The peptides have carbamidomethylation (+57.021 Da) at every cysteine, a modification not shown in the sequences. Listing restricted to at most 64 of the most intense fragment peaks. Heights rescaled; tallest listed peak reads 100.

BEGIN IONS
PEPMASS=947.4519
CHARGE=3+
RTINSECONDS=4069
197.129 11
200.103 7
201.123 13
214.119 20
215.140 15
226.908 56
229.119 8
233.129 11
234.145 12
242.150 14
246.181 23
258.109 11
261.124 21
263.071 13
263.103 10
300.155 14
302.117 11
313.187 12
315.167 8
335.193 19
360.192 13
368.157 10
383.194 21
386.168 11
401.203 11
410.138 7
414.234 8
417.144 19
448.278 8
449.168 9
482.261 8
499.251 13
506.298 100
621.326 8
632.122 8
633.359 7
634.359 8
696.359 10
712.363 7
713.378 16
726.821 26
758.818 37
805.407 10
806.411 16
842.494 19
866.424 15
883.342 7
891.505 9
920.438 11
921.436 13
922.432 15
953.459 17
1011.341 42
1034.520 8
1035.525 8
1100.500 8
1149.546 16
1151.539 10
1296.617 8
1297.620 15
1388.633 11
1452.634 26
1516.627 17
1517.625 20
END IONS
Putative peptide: GELTVNVIQAADLPGM[+15.9949]DM[+15.9949]SGTSDPYVK (confidence 90%)
Mods: oxidation on M16 and oxidation on M18
Elemental formula: C120H194N30O45S2
Theoretical neutral mass: 2839.3256 Da
Precursor error: +2.9 ppm
Explained intensity: 47%
Backbone bonds with an ion: 10 of 26
Stretches of unproven order: G1-L3, V5-V7, I8-L13, P14-D17, G20-S22, P24-Y25, V26-K27
Explained peaks: 246.181 y2, 258.109 internal AAD, 300.155 b3, 302.117 internal PGM[+15.9949], 313.187 internal VNV, 315.167 internal TVN, 360.192 internal PYV, 383.194 b4-H2O, 386.168 internal QAAD, 401.203 b4, 414.234 internal TVNV, 417.144 internal PGM[+15.9949]D, 482.261 b5-H2O, 506.298 y4, 621.326 y5, 696.359 b7-NH3, 713.378 b7, 726.821 y14-CH4SO++, 758.818 y14++, 866.424 y8, 953.459 y9, 1100.500 y10, 1452.634 y14-CH4SO, 1516.627 y14, 1517.625 y14 M+1
Probably co-isolated: DAFDM[+15.9949]FDIDGDGQITSK (2+, m/z 945.91): 234.145 y2, 335.193 y3, 448.278 y4, 449.168 b4, 633.359 y6, 805.407 y8, 920.438 y9

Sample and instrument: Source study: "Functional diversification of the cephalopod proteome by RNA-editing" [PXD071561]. Material from Doryteuthis pealeii was analysed. The peptides result from digestion with trypsin. Instrument: Orbitrap Exploris 480, HCD.